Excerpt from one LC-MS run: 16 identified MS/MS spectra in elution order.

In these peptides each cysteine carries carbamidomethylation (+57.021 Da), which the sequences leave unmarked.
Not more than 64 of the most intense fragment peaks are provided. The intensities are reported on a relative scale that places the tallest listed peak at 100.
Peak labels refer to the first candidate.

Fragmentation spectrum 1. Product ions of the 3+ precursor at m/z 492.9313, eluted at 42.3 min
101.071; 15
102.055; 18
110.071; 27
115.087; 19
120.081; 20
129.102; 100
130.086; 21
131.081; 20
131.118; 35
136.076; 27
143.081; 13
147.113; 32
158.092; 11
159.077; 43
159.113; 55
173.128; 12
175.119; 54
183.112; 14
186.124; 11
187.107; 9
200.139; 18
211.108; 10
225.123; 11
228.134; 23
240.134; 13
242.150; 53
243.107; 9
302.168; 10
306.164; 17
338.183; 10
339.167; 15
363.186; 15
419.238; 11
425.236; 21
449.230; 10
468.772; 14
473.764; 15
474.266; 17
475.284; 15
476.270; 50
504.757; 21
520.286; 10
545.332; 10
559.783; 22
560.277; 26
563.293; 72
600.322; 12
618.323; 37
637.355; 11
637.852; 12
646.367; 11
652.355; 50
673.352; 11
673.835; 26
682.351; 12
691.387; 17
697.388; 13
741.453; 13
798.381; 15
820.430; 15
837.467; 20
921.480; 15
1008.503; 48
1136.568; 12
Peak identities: 101.07 = imm(Q), 102.06 = imm(E), 136.08 = imm(Y), 158.09 = y1-NH3, 175.12 = y1, 225.12 = b2-NH3, 242.15 = b2, 338.18 = y2, 504.76 = y8++, 559.78 = y9-H2O++, 560.28 = y9-NH3++, 563.29 = y4, 618.32 = y10++, 673.35 = y11-H2O++, 673.84 = y11-NH3++, 682.35 = y11++, 691.39 = y5, 820.43 = y6, 921.48 = y7, 1008.50 = y8, 1136.57 = y9
ID: LQVQSTEKPQYR (prob. 99%)
PTMs: none | Cleavages seen: 10 of 11 | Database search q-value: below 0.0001

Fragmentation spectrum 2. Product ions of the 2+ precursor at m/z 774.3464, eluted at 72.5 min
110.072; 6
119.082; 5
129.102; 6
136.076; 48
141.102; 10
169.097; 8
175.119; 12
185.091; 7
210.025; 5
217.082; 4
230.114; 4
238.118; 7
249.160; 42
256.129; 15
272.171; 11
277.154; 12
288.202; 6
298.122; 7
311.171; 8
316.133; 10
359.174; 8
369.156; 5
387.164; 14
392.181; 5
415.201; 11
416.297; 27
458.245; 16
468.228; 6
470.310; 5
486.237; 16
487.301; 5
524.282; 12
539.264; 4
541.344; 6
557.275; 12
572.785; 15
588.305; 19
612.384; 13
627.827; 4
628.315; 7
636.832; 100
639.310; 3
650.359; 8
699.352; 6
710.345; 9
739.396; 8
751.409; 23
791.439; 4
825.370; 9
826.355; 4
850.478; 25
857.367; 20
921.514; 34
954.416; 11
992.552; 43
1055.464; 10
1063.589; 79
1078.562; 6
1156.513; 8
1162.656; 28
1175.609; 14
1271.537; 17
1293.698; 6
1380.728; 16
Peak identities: 136.08 = imm(Y), 175.12 = y1, 249.16 = a2, 277.15 = b2, 392.18 = b3, 524.28 = y4, 639.31 = y5, 710.35 = y6, 825.37 = y7, 954.42 = y8, 1055.46 = y9, 1156.51 = y10, 1271.54 = y11
ID: YLDTTEDADSYVR (prob. 99%)
PTMs: none | Cleavages seen: 9 of 12 | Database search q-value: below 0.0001
Apparently also in the isolation window: APSMVAAAVTYSKPR (2+, m/z 774.91): 169.10 = b2, 256.13 = b3, 272.17 = y2, 486.24 = b5, 487.30 = y4, 557.28 = b6, 628.32 = b7, 650.36 = y5, 699.35 = b8, 751.41 = y6, 850.48 = y7, 921.51 = y8, 992.55 = y9, 1063.59 = y10, 1162.66 = y11, 1293.70 = y12, 1380.73 = y13

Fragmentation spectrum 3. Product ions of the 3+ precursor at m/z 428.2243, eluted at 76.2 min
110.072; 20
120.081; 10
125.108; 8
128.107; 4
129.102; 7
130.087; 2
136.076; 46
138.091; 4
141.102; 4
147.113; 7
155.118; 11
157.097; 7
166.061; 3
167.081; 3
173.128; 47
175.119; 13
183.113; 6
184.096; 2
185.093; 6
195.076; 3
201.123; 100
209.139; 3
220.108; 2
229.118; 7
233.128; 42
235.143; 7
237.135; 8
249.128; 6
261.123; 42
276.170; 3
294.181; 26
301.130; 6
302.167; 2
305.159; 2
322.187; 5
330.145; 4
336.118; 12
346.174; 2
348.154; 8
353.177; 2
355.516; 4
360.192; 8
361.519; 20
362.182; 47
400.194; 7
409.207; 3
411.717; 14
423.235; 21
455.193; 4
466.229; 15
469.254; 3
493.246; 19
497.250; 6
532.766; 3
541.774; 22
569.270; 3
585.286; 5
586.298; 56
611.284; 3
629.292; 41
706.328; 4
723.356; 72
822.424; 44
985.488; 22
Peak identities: 110.07 = imm(H), 120.08 = imm(F), 136.08 = imm(Y), 157.10 = SP-CO internal, 167.08 = SP-H2O internal, 173.13 = a2, 175.12 = y1, 183.11 = b2-H2O, 185.09 = SP internal, 201.12 = b2, 209.14 = VH-CO internal, 233.13 = PY-CO internal, 237.14 = VH internal, 261.12 = PY internal, 301.13 = HY internal, 305.16 = y2-NH3, 322.19 = y2, 330.15 = SPY-H2O internal, 348.15 = SPY internal, 353.18 = y5-H2O++, 360.19 = PYV internal, 361.52 = y8+++, 362.18 = y5++, 400.19 = YVH internal, 411.72 = y6++, 423.24 = y3, 493.25 = y7++, 497.25 = PYVH internal, 532.77 = y8-H2O++, 541.77 = y8++, 569.27 = y4-NH3, 585.29 = y9++, 586.30 = y4, 706.33 = y5-NH3, 723.36 = y5, 822.42 = y6, 985.49 = y7
ID: LSPYVHYTFR (prob. 99%)
PTMs: none | Cleavages seen: 9 of 9 | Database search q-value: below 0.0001

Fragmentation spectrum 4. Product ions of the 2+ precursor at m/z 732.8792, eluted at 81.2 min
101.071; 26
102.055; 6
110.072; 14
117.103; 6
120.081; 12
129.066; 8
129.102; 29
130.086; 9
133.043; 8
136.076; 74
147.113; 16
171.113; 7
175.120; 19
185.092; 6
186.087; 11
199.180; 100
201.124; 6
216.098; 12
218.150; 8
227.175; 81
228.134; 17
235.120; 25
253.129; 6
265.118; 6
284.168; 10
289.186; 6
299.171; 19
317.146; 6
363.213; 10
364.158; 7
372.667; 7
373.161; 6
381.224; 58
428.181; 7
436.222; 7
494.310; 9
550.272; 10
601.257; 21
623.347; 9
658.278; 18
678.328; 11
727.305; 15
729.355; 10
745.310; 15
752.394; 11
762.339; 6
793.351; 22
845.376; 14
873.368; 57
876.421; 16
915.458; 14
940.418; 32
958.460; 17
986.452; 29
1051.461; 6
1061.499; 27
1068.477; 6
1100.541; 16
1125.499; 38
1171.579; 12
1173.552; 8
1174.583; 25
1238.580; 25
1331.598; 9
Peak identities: 101.07 = imm(Q), 120.08 = imm(F), 129.10 = y1-H2O, 130.09 = y1-NH3, 147.11 = y1, 199.18 = a2, 201.12 = y2-NH3, 218.15 = y2, 227.18 = b2, 289.19 = y3, 299.17 = LGQ internal, 436.22 = y4, 678.33 = y6, 729.36 = y7-CH4SO, 793.35 = y7, 876.42 = y8-CH4SO, 940.42 = y8, 1061.50 = y10-CH4SO, 1068.48 = y9, 1125.50 = y10, 1174.58 = y11-CH4SO, 1238.58 = y11
ID: IILGQFDQNM[+15.9949]AAK (prob. 99%)
PTMs: oxidation on M10 | Cleavages seen: 10 of 12 | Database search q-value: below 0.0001

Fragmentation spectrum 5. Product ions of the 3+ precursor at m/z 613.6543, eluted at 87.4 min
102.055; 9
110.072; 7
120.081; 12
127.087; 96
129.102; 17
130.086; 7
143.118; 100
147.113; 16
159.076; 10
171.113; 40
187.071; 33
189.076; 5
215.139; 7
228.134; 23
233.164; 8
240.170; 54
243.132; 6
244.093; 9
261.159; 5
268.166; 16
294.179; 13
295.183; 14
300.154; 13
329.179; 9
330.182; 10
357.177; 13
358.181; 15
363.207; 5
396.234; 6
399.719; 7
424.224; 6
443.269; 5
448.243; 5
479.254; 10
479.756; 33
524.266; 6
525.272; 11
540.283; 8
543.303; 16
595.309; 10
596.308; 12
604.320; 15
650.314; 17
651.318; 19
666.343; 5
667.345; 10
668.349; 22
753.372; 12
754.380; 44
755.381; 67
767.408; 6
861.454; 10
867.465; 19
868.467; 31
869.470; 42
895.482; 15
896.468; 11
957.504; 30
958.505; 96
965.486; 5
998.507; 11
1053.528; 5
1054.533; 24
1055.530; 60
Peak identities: 102.06 = imm(E), 110.07 = imm(H), 120.08 = imm(F), 363.21 = b7-H2O++, 396.23 = b4, 540.28 = y4, 543.30 = b5, 651.32 = y5-NH3, 668.35 = y5, 767.41 = y6, 896.47 = y7, 1054.53 = b10-H2O, 1055.53 = b10-NH3
ID: RAPAFLSAEEVQDHLR (prob. 90%)
PTMs: none | Cleavages seen: 6 of 15 | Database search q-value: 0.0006

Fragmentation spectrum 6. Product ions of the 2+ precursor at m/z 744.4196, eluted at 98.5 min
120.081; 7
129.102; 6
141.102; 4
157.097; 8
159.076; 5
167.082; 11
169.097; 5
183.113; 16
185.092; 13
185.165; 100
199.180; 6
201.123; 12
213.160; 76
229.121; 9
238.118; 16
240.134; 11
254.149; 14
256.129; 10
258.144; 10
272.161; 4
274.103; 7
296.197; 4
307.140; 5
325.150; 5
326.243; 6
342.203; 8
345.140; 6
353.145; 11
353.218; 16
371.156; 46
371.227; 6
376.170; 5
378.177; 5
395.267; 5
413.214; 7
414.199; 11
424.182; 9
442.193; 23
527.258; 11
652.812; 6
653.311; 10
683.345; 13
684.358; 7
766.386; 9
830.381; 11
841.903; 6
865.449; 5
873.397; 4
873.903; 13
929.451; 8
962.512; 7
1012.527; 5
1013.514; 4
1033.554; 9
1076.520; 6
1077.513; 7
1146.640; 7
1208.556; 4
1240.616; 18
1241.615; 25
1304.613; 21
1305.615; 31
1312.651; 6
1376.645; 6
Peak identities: 201.12 = a2, 229.12 = b2, 342.20 = b3, 962.51 = y8, 1033.55 = y9, 1146.64 = y10
ID: DIILATDLAHHLR (prob. 90%)
PTMs: none | Cleavages seen: 4 of 12 | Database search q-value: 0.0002

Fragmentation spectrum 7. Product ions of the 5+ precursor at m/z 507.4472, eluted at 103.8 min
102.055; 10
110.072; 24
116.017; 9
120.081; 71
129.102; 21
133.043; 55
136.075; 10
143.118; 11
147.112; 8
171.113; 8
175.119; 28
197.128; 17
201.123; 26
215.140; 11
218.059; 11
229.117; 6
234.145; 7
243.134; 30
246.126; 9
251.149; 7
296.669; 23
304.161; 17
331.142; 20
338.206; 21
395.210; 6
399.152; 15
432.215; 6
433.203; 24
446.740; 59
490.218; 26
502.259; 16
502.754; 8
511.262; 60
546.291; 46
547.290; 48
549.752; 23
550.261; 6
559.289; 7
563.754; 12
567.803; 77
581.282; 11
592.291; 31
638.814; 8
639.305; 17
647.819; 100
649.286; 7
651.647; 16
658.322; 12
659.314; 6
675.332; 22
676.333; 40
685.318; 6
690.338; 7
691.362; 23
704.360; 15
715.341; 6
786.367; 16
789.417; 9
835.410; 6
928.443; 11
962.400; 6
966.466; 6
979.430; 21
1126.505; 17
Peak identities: 102.06 = imm(E), 110.07 = imm(H), 120.08 = imm(F), 133.04 = a1, 143.12 = GI-CO internal, 171.11 = GI internal, 175.12 = y1, 215.14 = LE-CO internal, 218.06 = b2, 243.13 = LE internal, 251.15 = LH internal, 296.67 = y4++, 331.14 = b3, 399.15 = PGED internal, 432.22 = y10+++, 446.74 = y7++, 490.22 = b9++, 502.26 = y8-H2O++, 502.75 = y8-NH3++, 511.26 = y8++, 559.29 = y9-NH3++, 563.75 = b10++, 567.80 = y9++, 581.28 = b5, 638.81 = y10-H2O++, 639.31 = y10-NH3++, 647.82 = y10++, 651.65 = y16+++, 704.36 = y11++, 835.41 = y13++, 928.44 = y15++, 979.43 = b9, 1126.51 = b10
ID: CGILHPGEDFLCLEGKDFNRR (prob. 99%)
PTMs: only the fixed ones | Cleavages seen: 13 of 20 | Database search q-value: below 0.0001

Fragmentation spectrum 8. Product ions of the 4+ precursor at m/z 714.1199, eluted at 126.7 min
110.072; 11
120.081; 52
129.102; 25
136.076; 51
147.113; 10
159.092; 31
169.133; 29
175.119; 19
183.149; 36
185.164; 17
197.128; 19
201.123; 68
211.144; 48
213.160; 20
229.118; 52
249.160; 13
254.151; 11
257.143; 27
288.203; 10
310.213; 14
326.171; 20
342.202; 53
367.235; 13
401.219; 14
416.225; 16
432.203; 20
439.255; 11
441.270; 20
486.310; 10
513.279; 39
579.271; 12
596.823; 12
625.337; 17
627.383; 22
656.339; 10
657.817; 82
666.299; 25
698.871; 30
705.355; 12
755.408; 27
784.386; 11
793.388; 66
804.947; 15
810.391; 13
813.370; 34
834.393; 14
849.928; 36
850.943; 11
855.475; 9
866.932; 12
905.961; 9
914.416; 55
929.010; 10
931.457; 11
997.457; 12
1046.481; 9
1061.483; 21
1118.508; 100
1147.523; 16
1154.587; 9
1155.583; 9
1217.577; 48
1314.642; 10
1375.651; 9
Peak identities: 110.07 = imm(H), 120.08 = imm(F), 136.08 = imm(Y), 175.12 = y1, 288.20 = y2, 596.82 = y10++, 625.34 = y11++, 627.38 = y5, 698.87 = y12++, 755.41 = y13++, 804.95 = y14++, 834.39 = b7, 855.48 = y15++, 929.01 = y16++, 997.46 = b8
ID: DALDKQYYFTVLFGHDGQKPLELR (prob. 90%)
PTMs: none | Cleavages seen: 11 of 23 | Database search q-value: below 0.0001
Apparently also in the isolation window: LPVGFTFSFPCR (2+, m/z 714.36): 211.14 = b2, 310.21 = b3, 367.24 = b4, 432.20 = y3, 579.27 = y4, 666.30 = y5, 813.37 = y6, 914.42 = y7, 1061.48 = y8, 1118.51 = y9, 1217.58 = y10

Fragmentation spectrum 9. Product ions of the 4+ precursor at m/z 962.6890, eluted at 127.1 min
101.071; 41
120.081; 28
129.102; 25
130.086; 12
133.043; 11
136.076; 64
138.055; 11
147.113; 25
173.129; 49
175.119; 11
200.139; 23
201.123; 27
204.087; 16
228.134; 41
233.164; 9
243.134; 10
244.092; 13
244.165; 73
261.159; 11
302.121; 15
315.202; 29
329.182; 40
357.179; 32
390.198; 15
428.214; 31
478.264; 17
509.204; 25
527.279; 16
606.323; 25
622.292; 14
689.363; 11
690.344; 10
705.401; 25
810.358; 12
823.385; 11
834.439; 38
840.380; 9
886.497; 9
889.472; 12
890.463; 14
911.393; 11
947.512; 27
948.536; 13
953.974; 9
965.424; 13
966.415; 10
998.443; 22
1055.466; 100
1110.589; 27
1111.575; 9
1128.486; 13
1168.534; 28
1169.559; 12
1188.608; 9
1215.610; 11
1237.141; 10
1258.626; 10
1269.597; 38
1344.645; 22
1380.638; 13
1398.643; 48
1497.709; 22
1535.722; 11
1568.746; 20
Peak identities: 101.07 = imm(Q), 129.10 = y1-H2O, 130.09 = y1-NH3, 133.04 = imm(C(cam)), 136.08 = imm(Y), 147.11 = y1, 173.13 = a2, 201.12 = b2, 244.09 = DAG internal, 244.17 = y2, 315.20 = y3, 329.18 = b3, 357.18 = EVQ internal, 478.26 = y4, 606.32 = y5, 705.40 = y6, 834.44 = y7, 947.51 = y8, 965.42 = b9, 1110.59 = y9, 1128.49 = b10, 1344.65 = y11
ID: SIQYTDAGEYICTASNTIGQDSQSM[+15.9949]YLEVQYAPK (prob. 90%)
PTMs: oxidation on M25 | Cleavages seen: 14 of 33 | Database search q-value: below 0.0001

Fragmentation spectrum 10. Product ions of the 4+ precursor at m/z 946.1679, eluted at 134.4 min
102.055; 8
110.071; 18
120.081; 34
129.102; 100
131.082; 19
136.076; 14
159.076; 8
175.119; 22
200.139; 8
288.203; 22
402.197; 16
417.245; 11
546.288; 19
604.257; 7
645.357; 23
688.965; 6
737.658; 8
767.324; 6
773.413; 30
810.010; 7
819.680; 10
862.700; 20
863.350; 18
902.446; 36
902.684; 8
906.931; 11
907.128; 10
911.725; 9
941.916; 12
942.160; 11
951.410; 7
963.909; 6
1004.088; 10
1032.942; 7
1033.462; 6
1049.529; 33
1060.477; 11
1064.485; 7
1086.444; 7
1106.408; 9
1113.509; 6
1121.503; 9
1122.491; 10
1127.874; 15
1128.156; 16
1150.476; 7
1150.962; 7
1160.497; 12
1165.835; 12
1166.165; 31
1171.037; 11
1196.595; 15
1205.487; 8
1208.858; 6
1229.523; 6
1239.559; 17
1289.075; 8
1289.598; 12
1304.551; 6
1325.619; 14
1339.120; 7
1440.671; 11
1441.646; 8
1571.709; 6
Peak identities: 102.06 = imm(E), 110.07 = imm(H), 120.08 = imm(F), 131.08 = a2, 159.08 = b2, 175.12 = y1, 200.14 = AK internal, 288.20 = y2, 402.20 = b4, 417.25 = y3, 546.29 = y4, 604.26 = b6, 645.36 = y5, 737.66 = b19+++, 773.41 = y6, 819.68 = b21+++, 862.70 = b22+++, 902.45 = y7, 911.73 = b23+++, 941.92 = precursor-NH3++++, 942.16 = precursor-NH3++++ iso1, 963.91 = b17++, 1049.53 = y8, 1106.41 = b10, 1121.50 = y17++, 1122.49 = b28+++, 1165.84 = y28+++, 1166.17 = y28+++ iso1, 1171.04 = y18++, 1196.60 = y9, 1205.49 = b11, 1239.56 = y19++, 1289.08 = y20++, 1304.55 = b12, 1325.62 = y10, 1440.67 = y11, 1571.71 = y12
ID: SAKDSDDEEEVVHVDRDHFMDEFFEQVEEIR (prob. 99%)
PTMs: none | Cleavages seen: 22 of 30 | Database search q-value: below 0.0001

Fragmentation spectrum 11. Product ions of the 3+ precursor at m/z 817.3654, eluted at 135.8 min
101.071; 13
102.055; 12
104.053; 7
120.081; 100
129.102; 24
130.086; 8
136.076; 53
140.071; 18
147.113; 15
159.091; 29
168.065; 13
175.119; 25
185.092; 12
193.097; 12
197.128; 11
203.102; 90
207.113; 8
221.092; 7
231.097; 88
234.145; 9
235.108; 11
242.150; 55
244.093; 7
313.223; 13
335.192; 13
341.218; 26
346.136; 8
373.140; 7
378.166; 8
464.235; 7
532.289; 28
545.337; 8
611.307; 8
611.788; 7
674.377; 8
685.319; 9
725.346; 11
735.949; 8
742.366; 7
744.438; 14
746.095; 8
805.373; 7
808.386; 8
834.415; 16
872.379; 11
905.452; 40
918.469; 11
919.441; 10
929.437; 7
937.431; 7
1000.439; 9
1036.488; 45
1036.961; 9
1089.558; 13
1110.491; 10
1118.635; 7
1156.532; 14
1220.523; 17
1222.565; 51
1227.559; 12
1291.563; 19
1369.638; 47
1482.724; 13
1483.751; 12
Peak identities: 102.06 = imm(E), 104.05 = imm(M), 120.08 = imm(F), 159.09 = imm(W), 175.12 = y1, 203.10 = a2, 207.11 = FS-CO internal, 231.10 = b2, 235.11 = FS internal, 244.09 = EN internal, 378.17 = b3, 545.34 = y4, 611.79 = y9++, 674.38 = y5, 685.32 = y10++, 834.42 = y6, 905.45 = y7, 1036.49 = y8, 1036.96 = y16++, 1110.49 = y17++, 1222.57 = y9, 1369.64 = y10, 1482.72 = y11
ID: TEFSEENMLFWMACEELKR (prob. 99%)
PTMs: only the fixed ones | Cleavages seen: 11 of 18 | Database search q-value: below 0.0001

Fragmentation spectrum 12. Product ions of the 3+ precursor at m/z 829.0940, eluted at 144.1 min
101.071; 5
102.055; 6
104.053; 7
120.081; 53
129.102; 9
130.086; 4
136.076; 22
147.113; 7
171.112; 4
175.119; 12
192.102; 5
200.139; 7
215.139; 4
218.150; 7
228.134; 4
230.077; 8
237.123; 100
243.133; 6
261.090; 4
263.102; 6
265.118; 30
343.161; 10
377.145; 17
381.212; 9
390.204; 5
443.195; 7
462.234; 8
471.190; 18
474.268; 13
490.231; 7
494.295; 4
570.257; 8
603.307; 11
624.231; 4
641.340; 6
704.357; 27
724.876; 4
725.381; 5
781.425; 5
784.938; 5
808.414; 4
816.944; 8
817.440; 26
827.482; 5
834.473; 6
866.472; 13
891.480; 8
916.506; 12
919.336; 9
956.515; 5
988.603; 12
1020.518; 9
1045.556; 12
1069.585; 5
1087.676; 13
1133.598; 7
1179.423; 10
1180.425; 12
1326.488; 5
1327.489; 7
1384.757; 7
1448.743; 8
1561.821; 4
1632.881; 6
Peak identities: 102.06 = imm(E), 104.05 = imm(M), 120.08 = imm(F), 129.10 = y1-H2O, 130.09 = y1-NH3, 136.08 = imm(Y), 147.11 = y1, 171.11 = VA internal, 200.14 = y2-H2O, 215.14 = LE-CO internal, 218.15 = y2, 228.13 = NI internal, 230.08 = DN internal, 237.12 = a2, 243.13 = LE internal, 263.10 = FD internal, 265.12 = b2, 343.16 = DNI internal, 377.15 = FDN internal, 381.21 = y3, 490.23 = FDNI internal, 494.30 = y4, 624.23 = b5-NH3, 641.34 = y5, 724.88 = y12++, 725.38 = y12++ iso1, 781.43 = y13++, 784.94 = y14-CH4SO++, 808.41 = y14-NH3++, 816.94 = y14++, 827.48 = y7-CH4SO, 834.47 = y15-CH4SO++, 866.47 = y15++, 891.48 = y7, 956.52 = y8-CH4SO, 1020.52 = y8, 1133.60 = y9, 1448.74 = y12, 1561.82 = y13, 1632.88 = y14
ID: TYFDNIVAIDSLLEHIM[+15.9949]IYAK (prob. 99%)
PTMs: oxidation on M17 | Cleavages seen: 13 of 20 | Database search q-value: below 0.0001
Apparently also in the isolation window: NPEGDENYMEFLEVLTEGLER (3+, m/z 828.71): 175.12 = y1, 474.27 = y4, 603.31 = y5, 704.36 = y6, 817.44 = y7, 916.51 = y8, 1045.56 = y9, 1179.42 = b10, 1326.49 = b11

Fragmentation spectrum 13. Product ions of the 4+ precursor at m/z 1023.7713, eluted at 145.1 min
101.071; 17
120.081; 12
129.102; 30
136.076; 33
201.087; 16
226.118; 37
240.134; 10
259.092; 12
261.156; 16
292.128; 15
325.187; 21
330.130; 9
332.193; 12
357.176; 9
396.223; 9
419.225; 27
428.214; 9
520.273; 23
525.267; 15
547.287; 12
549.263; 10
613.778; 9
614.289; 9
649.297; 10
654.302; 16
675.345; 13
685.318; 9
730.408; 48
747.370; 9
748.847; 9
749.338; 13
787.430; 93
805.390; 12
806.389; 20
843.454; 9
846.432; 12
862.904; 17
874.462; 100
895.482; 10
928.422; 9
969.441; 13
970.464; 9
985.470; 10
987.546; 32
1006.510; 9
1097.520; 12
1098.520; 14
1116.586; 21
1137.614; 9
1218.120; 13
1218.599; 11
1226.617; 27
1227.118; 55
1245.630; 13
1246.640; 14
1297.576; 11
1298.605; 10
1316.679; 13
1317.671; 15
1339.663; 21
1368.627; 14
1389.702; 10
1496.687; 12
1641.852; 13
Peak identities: 101.07 = imm(Q), 120.08 = imm(F), 129.10 = y1-H2O, 136.08 = imm(Y), 201.09 = AE internal, 226.12 = PQ internal, 259.09 = EE internal, 261.16 = y2, 292.13 = YQ internal, 325.19 = PQV internal, 330.13 = AEE internal, 332.19 = y3, 357.18 = QLD internal, 396.22 = PQVA internal, 419.23 = y4, 428.21 = AQLD internal, 520.27 = y5, 525.27 = PQVAE internal, 547.29 = b5, 549.26 = b9++, 613.78 = b10++, 649.30 = b11++, 675.35 = b6, 730.41 = y7, 748.85 = b13++, 787.43 = y8, 805.39 = b14++, 806.39 = b7, 862.90 = b15++, 874.46 = y9, 928.42 = b16++, 969.44 = b8, 987.55 = y10, 1097.52 = b9, 1098.52 = b9 iso1, 1116.59 = y11, 1226.62 = b21++, 1227.12 = b21++ iso1, 1245.63 = y12, 1246.64 = y12 iso1, 1297.58 = b11, 1316.68 = y13, 1317.67 = y13 iso1, 1368.63 = b12, 1496.69 = b13
ID: KAEAFQMYQEAAQLDMLLEKLPQVAEEISGPLTSANK (prob. 99%)
PTMs: none | Cleavages seen: 24 of 36 | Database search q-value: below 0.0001

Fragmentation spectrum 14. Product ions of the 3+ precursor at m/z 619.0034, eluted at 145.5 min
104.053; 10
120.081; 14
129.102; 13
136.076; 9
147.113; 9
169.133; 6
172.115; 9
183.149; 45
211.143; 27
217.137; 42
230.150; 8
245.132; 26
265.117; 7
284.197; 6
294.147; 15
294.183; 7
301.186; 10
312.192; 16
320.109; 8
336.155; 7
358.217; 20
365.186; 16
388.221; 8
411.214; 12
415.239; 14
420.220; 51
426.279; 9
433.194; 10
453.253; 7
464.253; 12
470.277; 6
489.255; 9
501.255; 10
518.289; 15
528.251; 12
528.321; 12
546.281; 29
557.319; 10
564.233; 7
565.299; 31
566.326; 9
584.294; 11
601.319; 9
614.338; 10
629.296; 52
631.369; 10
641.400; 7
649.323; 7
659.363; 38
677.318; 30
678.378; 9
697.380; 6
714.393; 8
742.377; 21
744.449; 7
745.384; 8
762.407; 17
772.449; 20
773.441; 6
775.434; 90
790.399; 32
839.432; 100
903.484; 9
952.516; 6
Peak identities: 104.05 = imm(M), 129.10 = y1-H2O, 136.08 = imm(Y), 147.11 = y1, 183.15 = LP-CO internal, 211.14 = LP internal, 217.14 = a2, 230.15 = y2-CH4SO, 245.13 = b2, 265.12 = TY internal, 284.20 = GLL internal, 294.15 = y2, 294.18 = PLT-H2O internal, 301.19 = y3-CH4SO, 312.19 = PLT internal, 320.11 = MMG internal, 336.16 = TYA internal, 358.22 = b3, 365.19 = y3, 388.22 = y7-CH4SO++, 411.21 = y7-H2O++, 415.24 = MGLL internal, 420.22 = y7++, 433.19 = LMMG internal, 464.25 = y4-CH4SO, 489.26 = b4, 528.25 = y4, 565.30 = y5-CH4SO, 629.30 = y5, 649.32 = a6, 677.32 = b6, 678.38 = y6-CH4SO, 742.38 = y6, 762.41 = a7, 775.43 = y7-CH4SO, 790.40 = b7, 839.43 = y7, 903.48 = b8, 952.52 = y8
ID: MLLMMGLLLPLTYAM[+15.9949]K (prob. 99%)
PTMs: oxidation on M15 | Cleavages seen: 13 of 15 | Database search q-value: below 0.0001

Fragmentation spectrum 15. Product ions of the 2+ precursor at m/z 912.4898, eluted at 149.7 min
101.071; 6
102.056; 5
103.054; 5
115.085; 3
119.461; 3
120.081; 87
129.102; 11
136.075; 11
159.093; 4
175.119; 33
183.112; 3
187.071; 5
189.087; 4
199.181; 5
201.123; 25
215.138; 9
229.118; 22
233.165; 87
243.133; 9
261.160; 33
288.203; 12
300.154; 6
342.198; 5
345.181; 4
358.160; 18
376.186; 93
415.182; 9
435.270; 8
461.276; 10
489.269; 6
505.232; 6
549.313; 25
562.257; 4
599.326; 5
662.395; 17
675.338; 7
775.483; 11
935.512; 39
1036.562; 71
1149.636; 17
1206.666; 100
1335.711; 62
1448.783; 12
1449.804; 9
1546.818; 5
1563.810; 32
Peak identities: 102.06 = imm(E), 120.08 = imm(F), 175.12 = y1, 187.07 = EG internal, 201.12 = ID-CO internal, 215.14 = LT internal, 229.12 = ID internal, 233.17 = a2, 243.13 = LE internal, 261.16 = b2, 288.20 = y2, 300.15 = LEG internal, 358.16 = DLE internal, 376.19 = b3, 415.18 = DLEG internal, 435.27 = y3, 461.28 = a4, 489.27 = b4, 549.31 = y4, 662.40 = y5, 675.34 = b6, 775.48 = y6, 935.51 = y7, 1036.56 = y8, 1149.64 = y9, 1206.67 = y10, 1335.71 = y11, 1448.78 = y12, 1563.81 = y13
ID: FIDLEGLTCLLNFLR (prob. 99%)
PTMs: only the fixed ones | Cleavages seen: 13 of 14 | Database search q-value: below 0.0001

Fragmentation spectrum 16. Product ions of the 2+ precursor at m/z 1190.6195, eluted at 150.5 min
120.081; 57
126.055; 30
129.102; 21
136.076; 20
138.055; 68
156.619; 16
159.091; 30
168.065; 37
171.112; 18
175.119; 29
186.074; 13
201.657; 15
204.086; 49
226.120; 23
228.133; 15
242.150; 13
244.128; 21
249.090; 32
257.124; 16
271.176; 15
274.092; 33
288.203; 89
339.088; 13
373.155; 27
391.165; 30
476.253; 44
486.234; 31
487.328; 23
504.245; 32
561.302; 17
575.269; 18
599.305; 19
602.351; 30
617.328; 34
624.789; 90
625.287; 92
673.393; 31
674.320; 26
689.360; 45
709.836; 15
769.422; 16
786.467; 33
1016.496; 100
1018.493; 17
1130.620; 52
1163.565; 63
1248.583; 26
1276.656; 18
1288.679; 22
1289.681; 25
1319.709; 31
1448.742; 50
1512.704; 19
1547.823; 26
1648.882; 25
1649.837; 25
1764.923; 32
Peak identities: 120.08 = imm(F), 129.10 = y1-H2O, 226.12 = b3-H2O, 244.13 = b3, 373.16 = b4-H2O, 391.17 = b4, 476.25 = a5, 486.23 = b5-H2O, 487.33 = y4, 504.25 = b5, 602.35 = y5, 617.33 = b6, 673.39 = y6, 786.47 = y7, 1319.71 = y12, 1448.74 = y13, 1547.82 = y14, 1648.88 = y15
ID: AATM[+15.9949]LLDTVEESAFVLADNLLK (prob. 99%)
PTMs: oxidation on M4 | Cleavages seen: 12 of 21 | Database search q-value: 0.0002

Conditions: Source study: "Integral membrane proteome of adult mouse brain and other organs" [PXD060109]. The sample was sourced from Mus musculus. Sample conditions: genotype: wild type; material: forebrain; extract: integral membrane fraction (carbonate-extracted); time: adult. Digest: trypsin.